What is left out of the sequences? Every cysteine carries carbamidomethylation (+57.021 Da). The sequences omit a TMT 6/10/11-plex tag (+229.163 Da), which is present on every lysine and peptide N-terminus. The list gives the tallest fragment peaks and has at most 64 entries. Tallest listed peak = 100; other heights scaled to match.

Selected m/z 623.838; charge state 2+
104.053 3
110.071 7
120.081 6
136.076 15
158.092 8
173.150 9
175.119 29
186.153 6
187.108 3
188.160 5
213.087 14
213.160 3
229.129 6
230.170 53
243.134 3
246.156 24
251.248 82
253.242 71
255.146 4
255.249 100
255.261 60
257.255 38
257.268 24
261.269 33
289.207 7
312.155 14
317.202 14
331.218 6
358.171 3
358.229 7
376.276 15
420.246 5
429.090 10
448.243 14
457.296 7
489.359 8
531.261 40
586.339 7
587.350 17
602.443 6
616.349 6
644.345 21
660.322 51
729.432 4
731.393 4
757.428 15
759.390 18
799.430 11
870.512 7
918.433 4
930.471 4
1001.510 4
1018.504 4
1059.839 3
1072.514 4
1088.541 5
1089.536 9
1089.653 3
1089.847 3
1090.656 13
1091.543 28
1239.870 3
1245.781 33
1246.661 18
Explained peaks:
104.053 → M immonium
158.092 → y1-NH3
175.119 → y1
229.129 → y2-NH3
230.170 → tag ion
246.156 → y2
289.207 → a1
312.155 → PDV internal
317.202 → b1
358.171 → y3-NH3
420.246 → a2
448.243 → b2
587.350 → y5
660.322 → b4
731.393 → a5
759.390 → b5
799.430 → y7
930.471 → y8
1001.510 → b7
1246.661 → precursor
Candidate peptides: {"SMPDVLEAR": "99%"}
Calculated mass: 1245.6590 Da
Share of listed intensity explained: 29%
Order not fixed by the main ion series: P3-D4, L6-E7

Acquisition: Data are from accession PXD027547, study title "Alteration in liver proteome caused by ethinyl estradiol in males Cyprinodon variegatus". In terms of species, the sample is from Cyprinodon variegatus. Recorded for this sample: run type: fraction series; material: liver; sex: male; TMT mix: 5 ethinyl estradiol 100 ng/L pools and 5 solvent control (DMSO) pools; time: 7 days exposure. Digestion protease: trypsin. Acquisition instrument: LTQ Orbitrap Elite.